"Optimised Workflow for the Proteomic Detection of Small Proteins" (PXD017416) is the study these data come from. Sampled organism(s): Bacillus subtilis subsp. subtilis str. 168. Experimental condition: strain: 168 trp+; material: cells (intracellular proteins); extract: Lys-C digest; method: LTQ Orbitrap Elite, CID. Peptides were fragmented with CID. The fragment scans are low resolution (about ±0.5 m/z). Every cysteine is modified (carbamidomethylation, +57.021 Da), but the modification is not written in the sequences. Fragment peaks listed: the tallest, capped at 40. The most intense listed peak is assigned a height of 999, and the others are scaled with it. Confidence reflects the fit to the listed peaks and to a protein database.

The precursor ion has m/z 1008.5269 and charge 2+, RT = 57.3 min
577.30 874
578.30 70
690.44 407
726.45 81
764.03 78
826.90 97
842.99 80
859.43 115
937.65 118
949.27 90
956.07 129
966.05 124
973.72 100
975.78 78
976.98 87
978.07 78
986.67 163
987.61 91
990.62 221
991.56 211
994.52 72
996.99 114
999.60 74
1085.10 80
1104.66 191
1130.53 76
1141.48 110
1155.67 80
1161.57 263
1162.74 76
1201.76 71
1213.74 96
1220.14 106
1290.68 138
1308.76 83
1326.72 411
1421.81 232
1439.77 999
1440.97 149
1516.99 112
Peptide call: GTELVILEGGDEILPGFEK [probable]
PTMs: none; Formula: C91H146N20O31; Error: -3.5 ppm; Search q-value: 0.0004; Neutral mass: 2015.039 Da; Termini: one end was not made by the enzyme; Residues whose order the peaks leave open: G1-V5, G10-E12, P15-K19
Peak assignments:
577.30: y_5
578.30: y_5 isotope
690.44: y_6
726.45: b_7
999.60: parent-H2O++
1104.66: y_10
1161.57: y_11
1162.74: y_11 isotope
1213.74: b_12
1290.68: y_12
1308.76: b_13-H2O
1326.72: b_13
1421.81: b_14-H2O
1439.77: b_14
1516.99: y_14